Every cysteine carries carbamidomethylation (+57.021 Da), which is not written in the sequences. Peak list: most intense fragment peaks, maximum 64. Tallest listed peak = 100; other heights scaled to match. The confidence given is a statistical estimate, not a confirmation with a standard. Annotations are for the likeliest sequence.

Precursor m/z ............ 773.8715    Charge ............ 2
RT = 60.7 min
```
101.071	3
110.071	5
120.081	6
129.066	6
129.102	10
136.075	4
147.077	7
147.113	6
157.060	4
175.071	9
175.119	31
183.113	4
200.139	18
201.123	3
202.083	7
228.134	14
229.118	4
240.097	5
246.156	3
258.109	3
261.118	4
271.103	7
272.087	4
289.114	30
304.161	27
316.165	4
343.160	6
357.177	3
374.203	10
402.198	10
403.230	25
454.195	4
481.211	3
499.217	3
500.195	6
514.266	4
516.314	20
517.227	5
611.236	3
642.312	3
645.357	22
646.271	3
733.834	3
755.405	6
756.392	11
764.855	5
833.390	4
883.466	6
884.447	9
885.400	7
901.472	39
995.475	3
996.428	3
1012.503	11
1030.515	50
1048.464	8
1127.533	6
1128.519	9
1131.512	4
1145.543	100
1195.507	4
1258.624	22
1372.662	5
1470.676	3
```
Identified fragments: 101.071 -> immonium Q | 147.077 -> a2 | 157.060 -> b2-H2O | 175.071 -> b2 | 175.119 -> y1 | 200.139 -> internal NL-CO | 201.123 -> internal LD-CO | 202.083 -> internal SN | 228.134 -> internal NL | 229.118 -> internal LD | 240.097 -> internal EQ-H2O | 258.109 -> internal EQ | 261.118 -> a3 | 271.103 -> b3-H2O | 272.087 -> b3-NH3 | 289.114 -> b3 | 304.161 -> y2 | 343.160 -> internal NLD | 374.203 -> a4 | 402.198 -> b4 | 403.230 -> y3 | 499.217 -> b5-H2O | 500.195 -> b5-NH3 | 516.314 -> y4 | 517.227 -> b5 | 645.357 -> y5 | 646.271 -> b6 | 755.405 -> y6-H2O | 756.392 -> y6-NH3 | 883.466 -> y7-H2O | 884.447 -> y7-NH3 | 901.472 -> y7 | 1012.503 -> y8-H2O | 1030.515 -> y8 | 1127.533 -> y9-H2O | 1128.519 -> y9-NH3 | 1145.543 -> y9 | 1258.624 -> y10 | 1372.662 -> y11
First choice: SSNLDEQQELVER 99%
Modifications: none
Mass error: +0.9 ppm
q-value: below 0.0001
Observed mass: 1545.728 Da
Residues the ladder does not order: none

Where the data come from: The analysed material came from Mus musculus. Recorded for this sample: genotype: wild type; material: lung; extract: integral membrane fraction (carbonate-extracted); time: adult. Proteins were subjected to digestion with trypsin.